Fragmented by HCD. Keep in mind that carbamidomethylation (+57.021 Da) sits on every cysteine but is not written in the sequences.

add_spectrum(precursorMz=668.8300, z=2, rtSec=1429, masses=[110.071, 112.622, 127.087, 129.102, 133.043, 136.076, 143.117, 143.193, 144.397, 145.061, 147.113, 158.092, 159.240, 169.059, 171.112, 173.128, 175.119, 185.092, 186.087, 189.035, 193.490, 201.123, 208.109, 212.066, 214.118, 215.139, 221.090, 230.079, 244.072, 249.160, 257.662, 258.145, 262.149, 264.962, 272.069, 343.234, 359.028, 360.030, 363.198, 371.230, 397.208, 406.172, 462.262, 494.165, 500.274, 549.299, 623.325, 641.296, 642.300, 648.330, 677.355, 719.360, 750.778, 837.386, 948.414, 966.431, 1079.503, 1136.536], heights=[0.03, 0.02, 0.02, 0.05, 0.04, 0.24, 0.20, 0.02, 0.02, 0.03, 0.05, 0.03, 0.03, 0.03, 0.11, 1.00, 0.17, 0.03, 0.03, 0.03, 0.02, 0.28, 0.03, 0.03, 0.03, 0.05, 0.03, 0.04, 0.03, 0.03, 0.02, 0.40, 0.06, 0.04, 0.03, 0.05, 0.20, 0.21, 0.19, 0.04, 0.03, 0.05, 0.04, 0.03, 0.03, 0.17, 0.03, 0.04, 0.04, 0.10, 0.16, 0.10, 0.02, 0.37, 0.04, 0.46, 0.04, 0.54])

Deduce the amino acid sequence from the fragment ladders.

The precursor is at m/z 668.8300, its charge is 2+, and its neutral mass is 1335.645 Da.

The y ions, taken from the C-terminus, build up from water plus a proton (19.018):
y1 175.119: +156.101 = R
y2 262.149: +87.030 = S
y3 363.198: +101.049 = T
y4 462.262: +99.064 = V
y5 549.299: +87.037 = S
y6 677.355: +128.056 = Q
y7 837.386: +160.031 = C(+57.02)
y8 966.431: +129.045 = E
y9 1079.503: +113.072 = L/I
y10 1136.536: +57.033 = G
Beyond the last y ion, up to the whole peptide (MH+): 200.12 = a gap that fits L/I + S, or T + V (order open)

Here is the b series, read from the N-terminus and starting from a proton (1.007):
b2 201.123: +200.116 = a gap that fits L/I + S, or T + V (order open)
b3 258.145: +57.022 = G
b4 371.230: +113.085 = L/I
b5 500.274: +129.044 = E

Partial sequence: <gap 200.116>GLECQSVTSR. Each L may be isoleucine.

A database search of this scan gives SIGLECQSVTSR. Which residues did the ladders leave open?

200.116 Da is SI, whose residues add up to 200.116.
The whole peptide comes to 1335.645 Da, against 1335.645 measured.

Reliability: near certain, 99%
Ions assigned:
- a2, 173.128
- y10, 1136.536
- y8, 966.431
- b3, 258.145
- y7, 837.386
- b2, 201.123
- internal-IG-28, 143.117
- y3, 363.198
- y1, 175.119
- y5, 549.299
- y6, 677.355
- internal-IG, 171.112
- y2, 262.149
- a4, 343.234
- y9, 1079.503
- y4, 462.262
- Imm-C(cam), 133.043
- y8-18, 948.414
- b4, 371.230
- b5, 500.274
- y1-17, 158.092